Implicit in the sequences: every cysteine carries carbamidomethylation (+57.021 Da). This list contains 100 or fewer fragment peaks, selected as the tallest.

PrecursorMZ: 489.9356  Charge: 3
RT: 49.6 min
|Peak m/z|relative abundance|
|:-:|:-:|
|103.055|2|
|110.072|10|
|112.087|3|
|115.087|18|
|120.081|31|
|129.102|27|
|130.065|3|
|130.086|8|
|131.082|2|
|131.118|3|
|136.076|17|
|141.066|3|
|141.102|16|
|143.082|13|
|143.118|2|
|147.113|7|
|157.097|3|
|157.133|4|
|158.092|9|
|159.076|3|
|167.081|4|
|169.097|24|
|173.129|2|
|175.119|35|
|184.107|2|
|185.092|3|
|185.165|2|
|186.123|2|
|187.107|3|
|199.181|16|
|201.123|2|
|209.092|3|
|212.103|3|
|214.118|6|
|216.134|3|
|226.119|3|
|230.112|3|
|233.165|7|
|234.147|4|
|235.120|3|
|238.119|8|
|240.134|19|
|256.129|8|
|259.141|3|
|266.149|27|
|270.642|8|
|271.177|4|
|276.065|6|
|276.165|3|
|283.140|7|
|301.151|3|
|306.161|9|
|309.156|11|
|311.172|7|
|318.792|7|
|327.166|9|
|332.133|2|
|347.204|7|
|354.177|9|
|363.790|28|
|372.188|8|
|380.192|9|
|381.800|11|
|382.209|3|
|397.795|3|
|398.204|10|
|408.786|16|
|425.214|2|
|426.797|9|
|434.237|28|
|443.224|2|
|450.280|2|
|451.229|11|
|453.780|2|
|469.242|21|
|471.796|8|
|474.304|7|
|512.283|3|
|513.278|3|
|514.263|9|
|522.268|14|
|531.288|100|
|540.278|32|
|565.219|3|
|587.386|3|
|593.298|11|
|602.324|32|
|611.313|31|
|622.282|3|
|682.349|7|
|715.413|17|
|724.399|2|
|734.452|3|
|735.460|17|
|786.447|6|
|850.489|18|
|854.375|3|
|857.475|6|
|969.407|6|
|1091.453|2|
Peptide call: AAPAASAAAALAPSATR
Match confidence: almost certain, 99%
Next best: none close
Monoisotopic mass: 1466.7841 Da; Explained intensity: 60%; Cleavages seen: 15 of 16; Organism: Homo sapiens; Precursor neutral mass: 1466.785 Da; Order taken from the database: none
Peaks accounted for:
y5: 531.288
y1: 175.119
y6: 602.324
b7: 540.278
b8: 611.313
y4: 434.237
y5(2+): 266.149
int. AP: 169.097
b6: 469.242
b3: 240.134
a2: 115.087
y7: 715.413
int. AP-CO: 141.102
b7-H2O: 522.268
b2: 143.082
b6-H2O: 451.229
b8-H2O: 593.298
int. PAASA: 398.204
y1-NH3: 158.092
int. PAAS: 327.166
y5-NH3: 514.263
int. APS-H2O: 238.119
int. APS: 256.129
y3: 347.204
b9: 682.349
b4: 311.172
int. AAA: 214.118
y9: 857.475
y8: 786.447
int. PS-H2O: 167.081
a7: 512.283
int. AASA: 301.151
int. PS: 185.092
y5-H2O: 513.278
b5: 382.209
y2: 276.165
int. PS-CO: 157.097
y2-NH3: 259.141
imm R-NH3: 112.087
int. AS: 159.076
int. AS-H2O: 141.066
int. AAS: 230.112
int. AAS-H2O: 212.103
int. AS-CO: 131.082

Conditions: In terms of species, the sample is from Homo sapiens. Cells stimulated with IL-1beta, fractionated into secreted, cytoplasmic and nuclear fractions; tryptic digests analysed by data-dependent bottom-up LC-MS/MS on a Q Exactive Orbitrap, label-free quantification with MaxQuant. Experimental condition: strain: HUVEC (primary human umbilical vein endothelial cells); material: endothelial cells; treatment: interleukin 1-beta; extract: nuclear protein fraction; method: label-free DDA, Q Exactive. Fragmentation used: HCD.